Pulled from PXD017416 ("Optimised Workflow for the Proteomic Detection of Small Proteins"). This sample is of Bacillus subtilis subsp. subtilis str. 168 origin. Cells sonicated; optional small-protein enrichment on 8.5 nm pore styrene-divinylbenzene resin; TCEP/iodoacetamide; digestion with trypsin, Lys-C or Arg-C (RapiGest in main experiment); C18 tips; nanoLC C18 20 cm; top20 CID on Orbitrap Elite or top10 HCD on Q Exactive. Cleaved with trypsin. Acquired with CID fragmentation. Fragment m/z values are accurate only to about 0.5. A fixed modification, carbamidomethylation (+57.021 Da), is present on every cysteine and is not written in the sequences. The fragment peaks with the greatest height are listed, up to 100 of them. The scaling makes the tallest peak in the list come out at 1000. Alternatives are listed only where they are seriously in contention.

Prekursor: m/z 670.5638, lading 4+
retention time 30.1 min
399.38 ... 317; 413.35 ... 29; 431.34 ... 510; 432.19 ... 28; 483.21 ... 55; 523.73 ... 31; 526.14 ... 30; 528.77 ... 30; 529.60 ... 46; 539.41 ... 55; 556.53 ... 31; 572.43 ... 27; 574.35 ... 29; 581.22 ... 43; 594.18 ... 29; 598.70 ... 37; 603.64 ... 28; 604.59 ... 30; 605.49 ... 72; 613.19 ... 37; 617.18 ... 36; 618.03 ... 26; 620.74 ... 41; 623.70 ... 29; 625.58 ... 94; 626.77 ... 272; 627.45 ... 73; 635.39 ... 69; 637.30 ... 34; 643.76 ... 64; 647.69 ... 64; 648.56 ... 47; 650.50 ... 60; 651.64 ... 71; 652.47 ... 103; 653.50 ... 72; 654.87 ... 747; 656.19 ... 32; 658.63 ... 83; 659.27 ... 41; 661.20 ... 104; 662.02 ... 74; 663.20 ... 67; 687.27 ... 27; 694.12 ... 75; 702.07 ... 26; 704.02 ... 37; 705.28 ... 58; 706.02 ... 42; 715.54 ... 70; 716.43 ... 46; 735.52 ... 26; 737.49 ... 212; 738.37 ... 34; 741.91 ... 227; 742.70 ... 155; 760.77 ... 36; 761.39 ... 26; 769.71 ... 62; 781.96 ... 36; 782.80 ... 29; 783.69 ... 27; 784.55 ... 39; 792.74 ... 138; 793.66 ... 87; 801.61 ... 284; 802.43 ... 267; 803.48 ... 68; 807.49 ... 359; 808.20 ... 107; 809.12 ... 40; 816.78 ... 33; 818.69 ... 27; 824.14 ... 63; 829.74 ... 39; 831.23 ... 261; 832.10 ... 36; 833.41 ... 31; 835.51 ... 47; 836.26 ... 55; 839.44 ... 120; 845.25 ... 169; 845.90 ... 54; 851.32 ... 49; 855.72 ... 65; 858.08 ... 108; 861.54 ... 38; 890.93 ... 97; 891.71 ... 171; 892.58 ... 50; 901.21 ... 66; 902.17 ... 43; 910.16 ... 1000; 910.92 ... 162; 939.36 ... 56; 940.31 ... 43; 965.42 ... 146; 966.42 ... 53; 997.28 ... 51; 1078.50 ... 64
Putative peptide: GREACLDYIQSHWSDM(+15.99)RPNSLK (98%)
Modifications: oxidation on M16
Precursor error: -2.6 ppm
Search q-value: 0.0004
Observed mass: 2678.226 Da
Residues the ladder does not order: G1-L6, S11-H12, W13-D15, M16-S20
Peak annotations: [(861.54, "y7"), (431.34, "y7 2+"), (625.58, "y10 2+"), (737.49, "y12 2+"), (801.61, "y13 2+"), (858.08, "y14 2+"), (626.77, "y15 3+"), (687.27, "b6"), (965.42, "b8"), (1078.50, "b9"), (910.16, "b15 2+"), (807.49, "b20 3+"), (845.25, "b21 3+"), (966.42, "b8 13C")]